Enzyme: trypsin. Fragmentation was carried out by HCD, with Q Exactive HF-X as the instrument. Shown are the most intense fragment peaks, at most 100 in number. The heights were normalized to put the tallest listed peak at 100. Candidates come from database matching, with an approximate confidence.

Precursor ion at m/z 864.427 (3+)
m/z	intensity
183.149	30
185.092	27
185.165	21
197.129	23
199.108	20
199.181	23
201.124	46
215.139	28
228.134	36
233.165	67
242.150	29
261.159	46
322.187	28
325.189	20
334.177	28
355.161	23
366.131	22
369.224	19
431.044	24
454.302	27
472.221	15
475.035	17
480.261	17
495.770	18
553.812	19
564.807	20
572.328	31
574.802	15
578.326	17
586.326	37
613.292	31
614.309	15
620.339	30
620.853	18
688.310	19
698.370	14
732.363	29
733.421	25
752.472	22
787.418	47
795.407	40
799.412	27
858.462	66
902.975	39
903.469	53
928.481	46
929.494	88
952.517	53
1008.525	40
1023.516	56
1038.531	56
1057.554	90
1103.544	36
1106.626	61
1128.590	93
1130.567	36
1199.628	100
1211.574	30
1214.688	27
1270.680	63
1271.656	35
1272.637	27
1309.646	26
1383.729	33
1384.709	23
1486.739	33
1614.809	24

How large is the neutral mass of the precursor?
Take the m/z, subtract 1.00728, multiply what remains by 3, and you get 2590.259 Da.

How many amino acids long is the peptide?
It has 24 residues.

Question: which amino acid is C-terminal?
That is arginine (R).

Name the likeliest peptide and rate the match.
GLYSDAELQQCLAAAQAASQHIFR (99%)

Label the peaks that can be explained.
322.187 y2 +FR, 572.328 y4 +HI, 787.418 y6 +SQ, 858.462 y7 +A, 929.494 y8 +A, 1057.554 y9 +Q, 1128.590 y10 +A, 564.807 y10(2+), 1199.628 y11 +A, 1270.680 y12 +A, 1383.729 y13 +L, 1486.739 y14 +C, 1614.809 y15 +Q, 928.481 y17(2+) +LQ, 334.177 b3 +GLY, 799.412 y15-17(2+), 366.131 internal-YSD

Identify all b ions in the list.
b3.

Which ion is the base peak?
The annotation at m/z 1199.628 is y11, which stands for the last 11 residues (AAQAASQHIFR), charge 1+.

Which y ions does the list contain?
y2, y4, y6, y7, y8, y9, y10, y11, y12, y13, y14, y15 and y17.